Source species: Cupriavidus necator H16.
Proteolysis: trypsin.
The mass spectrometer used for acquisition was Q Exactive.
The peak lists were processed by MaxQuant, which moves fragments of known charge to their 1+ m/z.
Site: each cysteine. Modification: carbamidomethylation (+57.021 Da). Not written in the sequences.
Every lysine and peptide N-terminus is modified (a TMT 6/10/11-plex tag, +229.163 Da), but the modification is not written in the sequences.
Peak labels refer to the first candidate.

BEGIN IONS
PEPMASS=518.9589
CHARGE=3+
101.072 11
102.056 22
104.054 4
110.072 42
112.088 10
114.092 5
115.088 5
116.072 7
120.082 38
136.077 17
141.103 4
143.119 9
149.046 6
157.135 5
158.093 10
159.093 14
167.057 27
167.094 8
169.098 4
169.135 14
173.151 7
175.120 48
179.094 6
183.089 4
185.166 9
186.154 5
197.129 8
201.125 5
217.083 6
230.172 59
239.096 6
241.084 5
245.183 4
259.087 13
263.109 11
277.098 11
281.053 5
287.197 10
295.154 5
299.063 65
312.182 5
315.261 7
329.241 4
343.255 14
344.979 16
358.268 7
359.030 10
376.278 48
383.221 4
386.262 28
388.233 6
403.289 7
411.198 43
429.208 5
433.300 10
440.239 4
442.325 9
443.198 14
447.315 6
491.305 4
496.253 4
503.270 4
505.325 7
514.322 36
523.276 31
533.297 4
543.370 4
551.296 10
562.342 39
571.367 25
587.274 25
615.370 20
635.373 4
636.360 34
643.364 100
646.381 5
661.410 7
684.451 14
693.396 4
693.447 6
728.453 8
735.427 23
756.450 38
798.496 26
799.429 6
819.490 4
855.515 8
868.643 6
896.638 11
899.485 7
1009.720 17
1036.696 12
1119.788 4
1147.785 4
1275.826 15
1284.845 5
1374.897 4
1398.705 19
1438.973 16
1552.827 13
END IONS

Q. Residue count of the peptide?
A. 12 residues.

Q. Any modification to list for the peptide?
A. Yes. What should be reported: oxidation on M9.

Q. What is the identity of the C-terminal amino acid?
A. Arginine, R.

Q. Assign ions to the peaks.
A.
175.120: y1
312.182: y2
383.221: y3
587.274: y5
799.429: y7
287.197: b1
386.262: b2
514.322: b3
643.364: b4
756.450: b5
855.515: b6
158.093: y1-NH3
295.154: y2-NH3
523.276: y5-CH4SO
636.360: y6-CH4SO
735.427: y7-CH4SO
358.268: a2
615.370: a4
728.453: a5
101.072: imm(Q)
102.056: imm(E)
104.054: imm(M)
110.072: imm(H)
112.088: imm(R-NH3)
230.172: cleaved tag

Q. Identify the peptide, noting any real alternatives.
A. GVQEIVIGM[+15.9949]AHR - confident, 98%

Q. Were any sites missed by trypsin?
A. No.

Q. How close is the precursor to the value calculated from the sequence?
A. Against the calculated m/z of 518.9590, the error is -0.1 ppm.

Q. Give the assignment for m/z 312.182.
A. The signal at m/z 312.182 corresponds to y2, namely the last 2 residues (HR), charge 1+.